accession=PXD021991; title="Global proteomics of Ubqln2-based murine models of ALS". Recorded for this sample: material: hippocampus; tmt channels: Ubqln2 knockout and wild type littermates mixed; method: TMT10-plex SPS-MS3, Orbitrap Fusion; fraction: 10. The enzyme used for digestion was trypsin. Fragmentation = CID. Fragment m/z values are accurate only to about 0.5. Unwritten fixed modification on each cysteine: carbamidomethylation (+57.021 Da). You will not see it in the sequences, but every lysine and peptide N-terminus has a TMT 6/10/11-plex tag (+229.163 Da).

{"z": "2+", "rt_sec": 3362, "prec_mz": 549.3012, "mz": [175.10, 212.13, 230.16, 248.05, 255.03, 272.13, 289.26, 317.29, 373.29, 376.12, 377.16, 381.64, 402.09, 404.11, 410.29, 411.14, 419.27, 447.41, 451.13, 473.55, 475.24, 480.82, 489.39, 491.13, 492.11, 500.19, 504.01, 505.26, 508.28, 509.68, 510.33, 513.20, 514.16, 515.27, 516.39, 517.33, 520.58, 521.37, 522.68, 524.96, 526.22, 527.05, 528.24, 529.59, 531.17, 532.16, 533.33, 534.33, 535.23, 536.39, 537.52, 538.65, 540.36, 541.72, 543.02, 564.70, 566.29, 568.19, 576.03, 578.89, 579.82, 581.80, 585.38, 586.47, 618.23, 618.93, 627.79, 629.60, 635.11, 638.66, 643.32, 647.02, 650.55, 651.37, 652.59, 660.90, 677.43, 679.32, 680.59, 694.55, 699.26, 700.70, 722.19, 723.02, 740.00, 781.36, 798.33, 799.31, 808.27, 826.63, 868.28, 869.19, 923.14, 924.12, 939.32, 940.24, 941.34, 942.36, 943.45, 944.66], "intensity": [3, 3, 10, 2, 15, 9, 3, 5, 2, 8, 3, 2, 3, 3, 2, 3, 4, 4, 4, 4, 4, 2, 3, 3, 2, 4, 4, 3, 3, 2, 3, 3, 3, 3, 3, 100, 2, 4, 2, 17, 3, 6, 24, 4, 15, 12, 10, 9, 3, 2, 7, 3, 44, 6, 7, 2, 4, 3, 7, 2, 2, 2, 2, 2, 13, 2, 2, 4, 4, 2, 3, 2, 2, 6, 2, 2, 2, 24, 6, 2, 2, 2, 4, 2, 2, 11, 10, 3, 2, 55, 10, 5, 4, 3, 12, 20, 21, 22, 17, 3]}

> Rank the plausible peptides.
SSQFFPR
Conf.: 0.98

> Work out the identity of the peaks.
* 175.10 = y1
* 272.13 = y2
* 419.27 = y3
* 566.29 = y4
* 781.36 = y6
* 317.29 = b1
* 404.11 = b2
* 679.32 = b4
* 255.03 = y2-NH3
* 515.27 = b3-NH3
* 289.26 = a1
* 376.12 = a2
* 651.37 = a4
* 540.36 = precursor-H2O++